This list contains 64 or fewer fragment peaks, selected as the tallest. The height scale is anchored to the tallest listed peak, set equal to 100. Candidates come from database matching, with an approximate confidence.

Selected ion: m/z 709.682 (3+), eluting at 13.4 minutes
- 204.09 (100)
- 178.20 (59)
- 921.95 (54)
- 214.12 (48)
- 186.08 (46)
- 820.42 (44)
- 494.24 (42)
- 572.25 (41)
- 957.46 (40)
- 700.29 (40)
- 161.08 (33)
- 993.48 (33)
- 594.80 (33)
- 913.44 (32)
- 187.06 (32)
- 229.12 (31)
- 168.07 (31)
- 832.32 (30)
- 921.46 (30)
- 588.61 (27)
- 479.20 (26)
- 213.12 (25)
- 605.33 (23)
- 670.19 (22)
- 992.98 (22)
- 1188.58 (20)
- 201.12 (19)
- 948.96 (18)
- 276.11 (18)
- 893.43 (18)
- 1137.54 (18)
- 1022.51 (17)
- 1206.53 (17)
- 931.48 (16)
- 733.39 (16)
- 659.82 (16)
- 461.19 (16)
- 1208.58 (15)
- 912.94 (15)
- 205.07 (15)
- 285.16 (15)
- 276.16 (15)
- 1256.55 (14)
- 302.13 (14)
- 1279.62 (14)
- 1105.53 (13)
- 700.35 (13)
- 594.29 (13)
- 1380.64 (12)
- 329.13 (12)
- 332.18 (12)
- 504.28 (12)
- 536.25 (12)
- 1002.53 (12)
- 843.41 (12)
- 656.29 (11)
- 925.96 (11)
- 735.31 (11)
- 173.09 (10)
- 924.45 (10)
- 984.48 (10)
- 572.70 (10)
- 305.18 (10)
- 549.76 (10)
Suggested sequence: AAAAGTYNKAADTTSQTAQSAK (prob. 99%)
Molecular formula: C87H143N27O35 | Share of listed intensity explained: 34% | Organism: Physcomitrium patens | Measured neutral mass: 2126.024 Da | Order taken from the database: T6-K9, A18-Q19, S20-K22
Annotation:
921.95  y18²⁺
214.12  b3
820.42  y8
957.46  y19²⁺
993.48  y20²⁺ isotope
913.44  y18-NH3²⁺
921.46  y9
605.33  y6
992.98  y20²⁺
201.12  y2-NH3
893.43  y17²⁺
1137.54  y11
1022.51  y10
733.39  y7
1208.58  y12
912.94  y18-H2O²⁺
285.16  b4
1279.62  y13
1105.53  b12
504.28  y5
305.18  y3

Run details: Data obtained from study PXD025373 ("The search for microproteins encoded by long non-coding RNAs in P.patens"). Taxon: Physcomitrium patens. Peptidomic mass spectrometry of the moss Physcomitrella patens was used to validate translation of small open reading frames predicted in long non-coding RNAs. Sample conditions: material: gametophore; extract: endogenous peptides. The peptides were analyzed without enzymatic digestion. Run on Q Exactive HF, fragmented with HCD.